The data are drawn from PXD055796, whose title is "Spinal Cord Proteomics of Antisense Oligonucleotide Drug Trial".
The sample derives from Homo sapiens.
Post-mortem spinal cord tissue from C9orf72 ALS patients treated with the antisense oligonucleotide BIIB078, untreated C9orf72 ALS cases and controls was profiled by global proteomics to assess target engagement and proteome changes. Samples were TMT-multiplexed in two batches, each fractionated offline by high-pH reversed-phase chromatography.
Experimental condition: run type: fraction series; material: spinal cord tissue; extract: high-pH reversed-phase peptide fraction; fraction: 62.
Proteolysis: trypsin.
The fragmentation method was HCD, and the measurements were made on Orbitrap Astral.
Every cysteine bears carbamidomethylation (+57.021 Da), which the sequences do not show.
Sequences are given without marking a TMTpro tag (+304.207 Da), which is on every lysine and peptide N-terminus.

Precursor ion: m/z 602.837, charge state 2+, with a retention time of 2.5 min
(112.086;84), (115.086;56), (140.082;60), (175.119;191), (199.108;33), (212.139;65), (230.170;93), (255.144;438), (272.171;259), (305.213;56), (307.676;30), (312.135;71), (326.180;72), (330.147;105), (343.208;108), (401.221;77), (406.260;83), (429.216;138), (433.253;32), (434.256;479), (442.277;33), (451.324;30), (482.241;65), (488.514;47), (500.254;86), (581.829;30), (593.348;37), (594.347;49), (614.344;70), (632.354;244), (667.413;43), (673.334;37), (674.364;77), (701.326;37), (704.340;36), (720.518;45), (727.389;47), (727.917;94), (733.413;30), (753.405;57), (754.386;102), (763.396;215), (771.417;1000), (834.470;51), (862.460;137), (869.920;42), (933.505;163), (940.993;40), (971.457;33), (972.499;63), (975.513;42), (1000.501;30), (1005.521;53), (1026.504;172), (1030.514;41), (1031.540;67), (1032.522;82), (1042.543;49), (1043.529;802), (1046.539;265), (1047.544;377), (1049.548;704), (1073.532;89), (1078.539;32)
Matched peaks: {"175.119": "y1 +R", "272.171": "y2 +P", "343.208": "y3 +A", "442.277": "y4 +V", "674.364": "y6 +TM", "771.417": "y7 +P", "434.256": "b1 +E", "632.354": "b3 +PT", "763.396": "b4 +M", "862.460": "b5 +V", "933.505": "b6 +A", "255.144": "y2-NH3", "326.180": "y3-NH3", "753.405": "y7-H2O", "754.386": "y7-NH3", "614.344": "b3-H2O", "406.260": "a1", "834.470": "a5", "199.108": "internal PT", "312.135": "internal PTM-H2O", "330.147": "internal PTM", "429.216": "internal PTMV", "500.254": "internal PTMVA", "112.086": "immonium R-NH3", "305.213": "tag ion"}
Peptide candidates: {"EPTMVAPR": "confident, 99%"}
Share of listed intensity explained: 52% | Cleavages seen: 7 of 7 | Protein: Inverted formin-2 (INF2, Q27J81) | Residues: 615-622 | Order not shown by the fragments: none